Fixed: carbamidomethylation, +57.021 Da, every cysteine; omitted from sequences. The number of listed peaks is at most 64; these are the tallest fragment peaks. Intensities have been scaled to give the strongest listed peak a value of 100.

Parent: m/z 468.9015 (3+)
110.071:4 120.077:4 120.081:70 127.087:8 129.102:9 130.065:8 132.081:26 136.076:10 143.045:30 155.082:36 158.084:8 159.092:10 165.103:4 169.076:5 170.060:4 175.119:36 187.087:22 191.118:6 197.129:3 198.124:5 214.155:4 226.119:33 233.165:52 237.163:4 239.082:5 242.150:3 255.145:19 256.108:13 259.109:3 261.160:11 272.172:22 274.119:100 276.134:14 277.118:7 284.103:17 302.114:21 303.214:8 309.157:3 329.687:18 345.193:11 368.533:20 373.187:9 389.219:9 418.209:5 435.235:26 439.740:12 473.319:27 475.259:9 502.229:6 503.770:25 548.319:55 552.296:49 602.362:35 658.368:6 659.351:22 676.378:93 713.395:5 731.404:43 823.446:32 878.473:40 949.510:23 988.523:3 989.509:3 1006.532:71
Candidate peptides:
1) DWPGAFEEGLKR 0.99
Elemental formula: C64H93N17O19 | Mass error: -0.5 ppm | Bonds covered: 9 of 11 | Observed mass: 1403.683 Da | Order not shown by the fragments: D1-W2, G9-L10
Marked peaks:
mz,ion
274.119,a2
1006.532,y9
120.081,immonium F
552.296,y10++
731.404,y6
878.473,y7
155.082,int PG
175.119,y1
602.362,y5
226.119,int PGA
473.319,y4
503.770,y9++
949.510,y8
302.114,b2
368.533,y10+++
284.103,b2-H2O
276.134,int GAF
439.740,y7++
159.092,immonium W
373.187,int PGAF
475.259,y8++
303.214,y2
127.087,int PG-CO
277.118,int FE
502.229,int PGAFE
713.395,y6-H2O
237.163,y4++
989.509,y9-NH3
259.109,int FE-H2O
988.523,y9-H2O

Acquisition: Species: Homo sapiens. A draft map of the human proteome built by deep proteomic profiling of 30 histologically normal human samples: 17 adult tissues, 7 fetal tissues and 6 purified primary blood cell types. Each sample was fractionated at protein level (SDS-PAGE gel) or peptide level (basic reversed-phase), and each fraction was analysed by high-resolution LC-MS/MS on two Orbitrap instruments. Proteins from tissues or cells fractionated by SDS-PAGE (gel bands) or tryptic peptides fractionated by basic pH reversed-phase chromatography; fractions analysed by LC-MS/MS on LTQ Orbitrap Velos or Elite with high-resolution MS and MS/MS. Digestion was done with trypsin. Ions fragmented via HCD.